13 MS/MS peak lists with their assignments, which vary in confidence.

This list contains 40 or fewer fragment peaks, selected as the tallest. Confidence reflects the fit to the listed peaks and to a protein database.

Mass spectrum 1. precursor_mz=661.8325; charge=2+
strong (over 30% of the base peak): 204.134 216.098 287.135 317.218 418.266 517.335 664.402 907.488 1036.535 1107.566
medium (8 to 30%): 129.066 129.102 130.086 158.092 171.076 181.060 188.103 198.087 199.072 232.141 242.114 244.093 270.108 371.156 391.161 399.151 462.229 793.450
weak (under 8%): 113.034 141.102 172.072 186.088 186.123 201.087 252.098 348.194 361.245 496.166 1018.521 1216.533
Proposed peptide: unidentified

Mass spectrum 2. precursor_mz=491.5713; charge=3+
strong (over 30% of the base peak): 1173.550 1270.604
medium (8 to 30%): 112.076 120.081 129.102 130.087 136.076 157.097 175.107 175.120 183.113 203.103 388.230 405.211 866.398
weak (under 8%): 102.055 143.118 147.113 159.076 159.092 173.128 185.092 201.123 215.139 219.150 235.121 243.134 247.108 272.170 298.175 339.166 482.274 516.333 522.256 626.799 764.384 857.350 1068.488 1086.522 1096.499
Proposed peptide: TTPSIVAFNDTER + a sodium ion in place of a proton (+21.982 Da) (site open) (prob. 40%)
Explained peaks:
175.120 → y1
405.211 → y3
1086.522 → y9
1173.550 → y10
1270.604 → y11
203.103 → b2
1068.488 → b10
857.350 → y7-NH3
626.799 → y11-H2O++
185.092 → b2-H2O
175.107 → a2
173.128 → internal SI-CO
183.113 → internal SI-H2O
201.123 → internal SI
298.175 → internal PSI
102.055 → imm. E
120.081 → imm. F

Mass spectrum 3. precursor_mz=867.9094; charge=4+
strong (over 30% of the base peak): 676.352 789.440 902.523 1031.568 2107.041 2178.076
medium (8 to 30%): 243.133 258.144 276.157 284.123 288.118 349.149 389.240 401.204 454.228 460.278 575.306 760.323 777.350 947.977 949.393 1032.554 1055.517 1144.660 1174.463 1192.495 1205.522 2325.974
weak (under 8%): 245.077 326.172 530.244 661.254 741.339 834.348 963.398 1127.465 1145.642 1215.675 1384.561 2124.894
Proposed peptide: YGQSAGNVGDEGGVAPDIQTADEALELITDAIEK with a sodium ion in place of a proton (+21.982 Da); the site is not settled (prob. 90%)
Explained peaks:
276.157 → y2
389.240 → y3
460.278 → y4
575.306 → y5
676.352 → y6
789.440 → y7
902.523 → y8
1031.568 → y9
1144.660 → y10
1215.675 → y11
947.977 → y17++
2107.041 → y19
2178.076 → y20
349.149 → b3
777.350 → b8
949.393 → b10
1192.495 → b13
2124.894 → b22
258.144 → y2-H2O
661.254 → b7-NH3
760.323 → b8-NH3
1174.463 → b13-H2O
243.133 → internal LE
245.077 → internal DE
284.123 → internal APD
288.118 → internal TDA
326.172 → internal PDI
401.204 → internal ITDA
454.228 → internal PDIQ

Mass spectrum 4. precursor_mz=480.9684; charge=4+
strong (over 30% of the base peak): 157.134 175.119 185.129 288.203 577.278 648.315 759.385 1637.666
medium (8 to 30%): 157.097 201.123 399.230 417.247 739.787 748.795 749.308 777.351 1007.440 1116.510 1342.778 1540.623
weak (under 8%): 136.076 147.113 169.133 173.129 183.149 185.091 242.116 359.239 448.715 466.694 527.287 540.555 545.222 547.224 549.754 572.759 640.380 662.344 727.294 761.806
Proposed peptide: no reliable match

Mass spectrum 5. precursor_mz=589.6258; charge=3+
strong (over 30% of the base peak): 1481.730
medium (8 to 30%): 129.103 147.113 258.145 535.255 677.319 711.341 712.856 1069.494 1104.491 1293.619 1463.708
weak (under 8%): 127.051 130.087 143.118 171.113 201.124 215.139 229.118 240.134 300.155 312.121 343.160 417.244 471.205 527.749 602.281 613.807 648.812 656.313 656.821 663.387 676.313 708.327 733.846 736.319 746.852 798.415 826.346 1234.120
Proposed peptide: GDLGIEIPAAEVFAAQK with a calcium ion in place of two protons (+37.947 Da); the site is not settled (prob. 40%)
Explained peaks:
147.113 → y1
417.244 → y4
663.387 → y6
1069.494 → y10
535.255 → y10++
656.313 → y12++
712.856 → y13++
1481.730 → y14
343.160 → b4
1104.491 → b11
129.103 → y1-H2O
130.087 → y1-NH3
1293.619 → y12-H2O
1463.708 → y14-H2O
258.145 → a3
143.118 → internal LG-CO
171.113 → internal LG
201.124 → internal DL-CO
229.118 → internal DL
240.134 → internal PAA
300.155 → internal GIE

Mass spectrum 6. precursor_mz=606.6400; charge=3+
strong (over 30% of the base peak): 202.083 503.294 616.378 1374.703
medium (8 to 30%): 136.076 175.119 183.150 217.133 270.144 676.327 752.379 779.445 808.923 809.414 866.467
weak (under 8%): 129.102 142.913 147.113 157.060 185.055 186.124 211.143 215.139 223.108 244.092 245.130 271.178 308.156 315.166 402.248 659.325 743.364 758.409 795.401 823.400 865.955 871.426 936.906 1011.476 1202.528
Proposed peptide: SNLEPLFESYITNLR, carrying a sodium ion in place of a proton (+21.982 Da) at an undetermined site (prob. 90%)
Explained peaks:
175.119 → y1
402.248 → y3
503.294 → y4
616.378 → y5
779.445 → y6
866.467 → y7
752.379 → y12++
808.923 → y13++
865.955 → y14++
202.083 → b2
315.166 → b3
676.327 → b6
823.400 → b7
1202.528 → b10
271.178 → y2-NH3
743.364 → y12-H2O++
185.055 → b2-NH3
795.401 → a7
183.150 → internal PL-CO
211.143 → internal PL
215.139 → internal IT
136.076 → imm. Y

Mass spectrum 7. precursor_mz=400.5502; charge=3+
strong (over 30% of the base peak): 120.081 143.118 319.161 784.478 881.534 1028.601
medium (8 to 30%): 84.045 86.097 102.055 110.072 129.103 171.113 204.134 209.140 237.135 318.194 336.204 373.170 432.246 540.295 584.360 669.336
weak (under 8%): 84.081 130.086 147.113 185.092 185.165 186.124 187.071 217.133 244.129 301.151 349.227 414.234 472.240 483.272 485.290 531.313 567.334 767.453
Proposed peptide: HVVFGEVLN[Deamidated]GK (prob. 99%)
Bond coverage: 9 of 10; Order not shown by the fragments: H1-V2
Explained peaks:
147.113 → y1
204.134 → y2
319.161 → y3
432.246 → y4
531.313 → y5
237.135 → b2
336.204 → b3
483.272 → b4
540.295 → b5
669.336 → b6
129.103 → y1-H2O
130.086 → y1-NH3
186.124 → y2-H2O
301.151 → y3-H2O
414.234 → y4-H2O
318.194 → b3-H2O
209.140 → a2
187.071 → internal GE
84.045 → imm. E-H2O
84.081 → imm. K-NH3
86.097 → imm. L/I
102.055 → imm. E
110.072 → imm. H
120.081 → imm. F

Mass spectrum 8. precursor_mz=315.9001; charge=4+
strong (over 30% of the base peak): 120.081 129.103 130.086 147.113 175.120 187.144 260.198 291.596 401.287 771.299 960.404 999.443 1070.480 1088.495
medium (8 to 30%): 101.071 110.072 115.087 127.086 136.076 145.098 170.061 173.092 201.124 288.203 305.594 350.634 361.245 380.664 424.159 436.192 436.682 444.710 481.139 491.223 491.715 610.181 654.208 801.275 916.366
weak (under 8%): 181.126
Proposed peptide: TAAENEFVTLK with a calcium ion in place of two protons (+37.947 Da) (unlocalised) (prob. 90%)
Explained peaks:
147.113 → y1
260.198 → y2
361.245 → y3
181.126 → y3++
444.710 → y7++
1088.495 → y9
173.092 → b2
654.208 → b6
801.275 → b7
129.103 → y1-H2O
130.086 → y1-NH3
999.443 → y8-H2O
1070.480 → y9-H2O
145.098 → a2
201.124 → internal VT
120.081 → imm. F

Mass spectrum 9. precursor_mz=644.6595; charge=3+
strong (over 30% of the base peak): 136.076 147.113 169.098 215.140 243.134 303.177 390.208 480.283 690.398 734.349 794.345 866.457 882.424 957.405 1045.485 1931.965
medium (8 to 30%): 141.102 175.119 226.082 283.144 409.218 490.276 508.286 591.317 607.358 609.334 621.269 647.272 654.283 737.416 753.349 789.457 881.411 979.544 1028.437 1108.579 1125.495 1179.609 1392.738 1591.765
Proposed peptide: VTHAVVTVPAYFNDN[Deamidated]QR (prob. 95%)
Bond coverage: 10 of 16; Order not shown by the fragments: V1-A4, T7-V8, N13-N15
Explained peaks:
175.119 → y1
303.177 → y2
647.272 → y5
794.345 → y6
957.405 → y7
1028.437 → y8
1125.495 → y9
409.218 → b4
508.286 → b5
607.358 → b6
490.276 → b5-H2O
690.398 → b7-H2O
789.457 → b8-H2O
1931.965 → precursor
136.076 → imm. Y

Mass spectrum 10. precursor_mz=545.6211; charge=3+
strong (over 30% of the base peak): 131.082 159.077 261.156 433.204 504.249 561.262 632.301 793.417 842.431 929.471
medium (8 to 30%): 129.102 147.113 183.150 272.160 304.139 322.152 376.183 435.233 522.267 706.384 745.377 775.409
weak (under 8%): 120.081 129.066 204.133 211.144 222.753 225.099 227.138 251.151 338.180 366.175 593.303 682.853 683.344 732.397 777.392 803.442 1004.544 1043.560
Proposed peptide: SALPSHLSPLAGAGN[Deamidated]GGK (prob. 99%)
Bond coverage: 14 of 17; Order not shown by the fragments: S1-A2, P4-H6
Explained peaks:
147.113 → y1
204.133 → y2
261.156 → y3
131.082 → y3++
376.183 → y4
433.204 → y5
504.249 → y6
561.262 → y7
632.301 → y8
745.377 → y9
842.431 → y10
929.471 → y11
159.077 → b2
272.160 → b3
593.303 → b6
706.384 → b7
793.417 → b8
129.102 → y1-H2O
775.409 → b8-H2O
129.066 → internal AG
183.150 → internal LP-CO
211.144 → internal LP
225.099 → internal SH
251.151 → internal HL
304.139 → internal PSH-H2O
322.152 → internal PSH
338.180 → internal SHL
435.233 → internal LPSH
522.267 → internal PSHLS

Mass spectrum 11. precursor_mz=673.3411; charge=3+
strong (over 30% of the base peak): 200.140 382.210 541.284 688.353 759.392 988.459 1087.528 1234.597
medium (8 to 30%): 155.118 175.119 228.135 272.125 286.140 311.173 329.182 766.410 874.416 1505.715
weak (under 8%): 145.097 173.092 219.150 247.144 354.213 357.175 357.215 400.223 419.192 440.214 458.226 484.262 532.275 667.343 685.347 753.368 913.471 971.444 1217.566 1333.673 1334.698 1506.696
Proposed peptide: [Carbamidomethyl]-GLTALGDVFVNDAFGTAHR (prob. 70%)
Explained peaks:
175.119 → y1
484.262 → y4
541.284 → y5
688.353 → y6
759.392 → y7
874.416 → y8
988.459 → y9
1087.528 → y10
1234.597 → y11
1333.673 → y12
667.343 → y12++
1505.715 → y14
753.368 → y14++
228.135 → b2
329.182 → b3
400.223 → b4
685.347 → b7
971.444 → y9-NH3
1217.566 → y11-NH3
311.173 → b3-H2O
382.210 → b4-H2O
766.410 → b8-H2O
913.471 → b9-H2O
200.140 → a2
145.097 → internal TA-CO
173.092 → internal TA
219.150 → internal VF-CO
247.144 → internal VF
272.125 → internal GDV
286.140 → internal LGD
357.175 → internal ALGD
419.192 → internal GDVF

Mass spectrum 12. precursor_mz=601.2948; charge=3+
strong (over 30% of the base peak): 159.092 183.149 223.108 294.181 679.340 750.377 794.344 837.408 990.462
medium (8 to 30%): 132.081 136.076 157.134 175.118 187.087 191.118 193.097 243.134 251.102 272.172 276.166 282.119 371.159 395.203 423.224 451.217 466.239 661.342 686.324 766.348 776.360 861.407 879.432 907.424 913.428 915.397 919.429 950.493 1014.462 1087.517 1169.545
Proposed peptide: FANWIANAHDWNVSR via the M+1 peak (prob. 80%)
Explained peaks:
175.118 → y1
661.342 → y5
913.428 → y7
1169.545 → y10
686.324 → b6-NH3
191.118 → a2
159.092 → imm. W

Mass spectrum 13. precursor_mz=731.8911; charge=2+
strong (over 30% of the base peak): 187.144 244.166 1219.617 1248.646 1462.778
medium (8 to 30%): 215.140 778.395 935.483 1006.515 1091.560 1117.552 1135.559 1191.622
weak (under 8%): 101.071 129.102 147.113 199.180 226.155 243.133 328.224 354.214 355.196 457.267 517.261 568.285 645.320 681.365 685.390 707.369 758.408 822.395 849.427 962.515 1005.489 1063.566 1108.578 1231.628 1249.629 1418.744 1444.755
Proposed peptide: TLLEAIDAIEQPK plus a sodium ion in place of a proton (+21.982 Da), site not determined (prob. 90%)
Explained peaks:
147.113 → y1
244.166 → y2
685.390 → y6
822.395 → y7
935.483 → y8
1006.515 → y9
1135.559 → y10
568.285 → y10++
1248.646 → y11
681.365 → y12++
215.140 → b2
328.224 → b3
457.267 → b4
778.395 → b7
849.427 → b8
962.515 → b9
1091.560 → b10
1219.617 → b11
129.102 → y1-H2O
226.155 → y2-H2O
354.214 → y3-H2O
355.196 → y3-NH3
1117.552 → y10-H2O
1231.628 → y11-NH3
187.144 → a2
1063.566 → a10
1191.622 → a11
1462.778 → precursor
243.133 → internal LE
101.071 → imm. Q

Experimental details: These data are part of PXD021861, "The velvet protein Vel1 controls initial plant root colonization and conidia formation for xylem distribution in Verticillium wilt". The biological material was derived from Verticillium dahliae JR2. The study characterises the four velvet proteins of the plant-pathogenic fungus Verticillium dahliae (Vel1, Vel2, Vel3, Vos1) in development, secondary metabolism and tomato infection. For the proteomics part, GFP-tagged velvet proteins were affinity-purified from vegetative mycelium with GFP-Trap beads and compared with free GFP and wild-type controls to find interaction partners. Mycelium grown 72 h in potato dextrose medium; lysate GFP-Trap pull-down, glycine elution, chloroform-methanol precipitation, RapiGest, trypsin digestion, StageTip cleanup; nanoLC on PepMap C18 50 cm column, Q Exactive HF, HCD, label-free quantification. Digestion was done with trypsin. Acquisition was done on Q Exactive HF. Multiply charged fragments may be listed at their singly charged m/z, since the data were charge-deconvoluted.